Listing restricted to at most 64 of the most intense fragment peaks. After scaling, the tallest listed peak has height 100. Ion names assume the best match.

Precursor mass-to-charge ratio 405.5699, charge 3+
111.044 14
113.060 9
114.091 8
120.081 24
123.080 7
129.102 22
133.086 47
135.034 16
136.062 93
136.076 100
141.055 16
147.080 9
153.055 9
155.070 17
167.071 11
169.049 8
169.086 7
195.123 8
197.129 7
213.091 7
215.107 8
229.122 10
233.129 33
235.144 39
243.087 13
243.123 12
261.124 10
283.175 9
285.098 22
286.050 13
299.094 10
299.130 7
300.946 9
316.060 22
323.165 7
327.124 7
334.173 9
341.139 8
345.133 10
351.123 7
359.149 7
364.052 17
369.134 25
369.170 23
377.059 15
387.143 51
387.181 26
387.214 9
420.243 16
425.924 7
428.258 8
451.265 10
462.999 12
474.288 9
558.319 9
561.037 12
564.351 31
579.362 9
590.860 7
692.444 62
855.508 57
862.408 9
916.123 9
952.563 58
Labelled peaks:
- y3 +YRL, 451.265
- y4 +L, 564.351
- y5 +K, 692.444
- y6 +Y, 855.508
- y6++, 428.258
- y7 +P, 952.563
- y8++ +Y, 558.319
- y1-H2O, 114.091
- a2, 235.144
- Imm-Y, 136.076
Possible identities:
#1 VYPYKLYRL	firm
Molecular formula: C61H91N13O13
Calculated mass: 1213.6859 Da
Precursor error: +1.6 ppm
Bond coverage: 6 of 8
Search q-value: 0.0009
Species: Homo sapiens

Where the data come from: Sample origin: Homo sapiens. Experimental condition: material: primary tumor tissue (colon); clinical group: mucinous adenocarcinoma; extract: HLA class I peptides (W6/32 immunoprecipitation). Undigested sample; no protease applied. The experiment used Orbitrap Ascend as its mass spectrometer.